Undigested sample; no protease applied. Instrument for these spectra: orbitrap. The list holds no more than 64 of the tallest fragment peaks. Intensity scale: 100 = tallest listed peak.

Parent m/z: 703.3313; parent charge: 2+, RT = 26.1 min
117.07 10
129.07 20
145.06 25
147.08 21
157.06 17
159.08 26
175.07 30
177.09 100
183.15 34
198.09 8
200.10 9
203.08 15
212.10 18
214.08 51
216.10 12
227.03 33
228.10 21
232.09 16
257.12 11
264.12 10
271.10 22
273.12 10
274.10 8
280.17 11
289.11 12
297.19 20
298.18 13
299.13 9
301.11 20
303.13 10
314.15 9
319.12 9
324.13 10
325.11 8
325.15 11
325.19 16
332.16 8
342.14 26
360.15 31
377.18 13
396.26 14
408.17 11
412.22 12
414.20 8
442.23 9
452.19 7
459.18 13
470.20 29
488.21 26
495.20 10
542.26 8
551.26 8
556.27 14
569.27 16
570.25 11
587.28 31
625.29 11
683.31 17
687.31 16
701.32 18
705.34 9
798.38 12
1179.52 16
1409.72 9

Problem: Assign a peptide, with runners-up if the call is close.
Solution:
* SGSGAQVGGPISSGSSA	99%

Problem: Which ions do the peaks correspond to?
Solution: y2 +SA (177.09); y3 +S (264.12); y5 +SG (408.17); y6 +S (495.20); y8 +PI (705.34); b2 +SG (145.06); b3 +S (232.09); b4 +G (289.11); b5 +A (360.15); b6 +Q (488.21); b7 +V (587.28); b9 +GG (701.32); b10 +P (798.38); y2-H2O (159.08); y4-H2O (303.13); b3-H2O (214.08); b4-H2O (271.10); b5-H2O (342.14); b6-H2O (470.20); b7-H2O (569.27); b7-NH3 (570.25); b9-H2O (683.31); a2 (117.07); a5 (332.16); internal GA (129.07); internal SS-CO (147.08); internal SS-H2O (157.06); internal SS (175.07); internal SGA-H2O (198.09); internal AQ (200.10); internal GGP (212.10); internal SGA (216.10); internal GAQ (257.12); internal GSGA (273.12); internal PIS-H2O (280.17); internal PIS (298.18); internal SSGS (319.12); internal GGPI (325.19); internal PISSG (442.23)

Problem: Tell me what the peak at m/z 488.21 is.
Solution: m/z: 488.21 | Ion: b6 | Description: the first 6 residues (SGSGAQ), charge 1+